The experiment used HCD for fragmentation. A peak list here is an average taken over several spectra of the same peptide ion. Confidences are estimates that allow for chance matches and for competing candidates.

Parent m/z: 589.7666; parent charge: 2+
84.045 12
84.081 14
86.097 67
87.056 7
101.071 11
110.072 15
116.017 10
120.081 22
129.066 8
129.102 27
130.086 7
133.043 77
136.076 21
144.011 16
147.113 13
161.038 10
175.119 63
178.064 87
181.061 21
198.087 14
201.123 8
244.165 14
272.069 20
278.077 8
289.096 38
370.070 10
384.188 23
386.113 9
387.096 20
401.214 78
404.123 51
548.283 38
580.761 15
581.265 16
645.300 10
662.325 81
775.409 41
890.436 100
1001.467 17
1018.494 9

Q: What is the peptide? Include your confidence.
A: C[Carbamidomethyl]QDINFPER
Probability: 99%

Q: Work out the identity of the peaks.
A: immonium E-H2O (84.05); immonium L/I (86.10); immonium N (87.06); immonium Q (101.07); immonium F (120.08); a1 (133.04); y1 (175.12); b2-NH3 (272.07); b2 (289.10); y3-NH3 (384.19); b3-H2O (386.11); b3-NH3 (387.10); y3 (401.21); b3 (404.12); y4 (548.28); p-H2O(2+) (580.76); p-H2O(2+)+i (581.27); y5-NH3 (645.30); y5 (662.33); y6 (775.41); y7 (890.44); y8-NH3 (1001.47); y8 (1018.49)

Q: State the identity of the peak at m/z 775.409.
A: m/z 775.409, ion y6, the last 6 residues (INFPER), charge 1+.

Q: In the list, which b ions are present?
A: b2 and b3.